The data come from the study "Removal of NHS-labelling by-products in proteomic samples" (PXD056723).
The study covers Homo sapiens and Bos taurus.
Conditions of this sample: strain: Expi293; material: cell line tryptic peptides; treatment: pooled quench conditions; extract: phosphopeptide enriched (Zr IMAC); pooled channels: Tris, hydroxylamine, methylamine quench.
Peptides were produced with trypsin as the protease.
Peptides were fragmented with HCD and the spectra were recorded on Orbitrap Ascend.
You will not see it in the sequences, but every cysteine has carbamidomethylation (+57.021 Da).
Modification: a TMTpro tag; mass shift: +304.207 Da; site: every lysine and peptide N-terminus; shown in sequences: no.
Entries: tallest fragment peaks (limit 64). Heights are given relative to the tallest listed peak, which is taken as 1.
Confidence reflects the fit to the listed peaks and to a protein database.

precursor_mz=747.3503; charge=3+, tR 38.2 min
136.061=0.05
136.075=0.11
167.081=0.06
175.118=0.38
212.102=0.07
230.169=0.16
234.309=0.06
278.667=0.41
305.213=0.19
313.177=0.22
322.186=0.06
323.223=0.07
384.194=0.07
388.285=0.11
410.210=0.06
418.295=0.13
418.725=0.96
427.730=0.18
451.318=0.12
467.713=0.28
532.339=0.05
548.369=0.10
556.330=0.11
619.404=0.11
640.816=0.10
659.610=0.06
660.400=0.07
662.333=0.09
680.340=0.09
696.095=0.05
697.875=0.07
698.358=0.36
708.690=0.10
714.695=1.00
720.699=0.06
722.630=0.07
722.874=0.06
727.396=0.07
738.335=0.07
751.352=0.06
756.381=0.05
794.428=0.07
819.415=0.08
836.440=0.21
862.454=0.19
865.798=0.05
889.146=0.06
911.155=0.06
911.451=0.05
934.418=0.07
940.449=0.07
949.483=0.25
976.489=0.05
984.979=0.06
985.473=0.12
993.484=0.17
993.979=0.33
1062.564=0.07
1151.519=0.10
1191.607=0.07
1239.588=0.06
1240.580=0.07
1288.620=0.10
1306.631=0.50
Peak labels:
y1	175.12
int PN	212.10
y5++	278.67
intact tag	305.21
y6-H3PO4++	313.18
b1	418.30
y8-H3PO4++	418.73
y8++	467.71
b2	532.34
y5	556.33
y12-H3PO4++	640.82
b3	660.40
precursor-H3PO4+++	714.70
y8-H3PO4	836.44
b5	862.45
y8	934.42
b6	949.48
b7	1062.56
b8	1191.61
b9-H2O	1288.62
b9	1306.63
Assignment: LNQSDSIEDPNS[Phospho]PAGRR
Conf.: 99%
PTMs: phosphorylation on S12; Formula: C82[13C]7H148N27[15N]2O36P; Calculated monoisotopic mass: 2239.0555 Da; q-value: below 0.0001; Precursor neutral mass: 2239.029 Da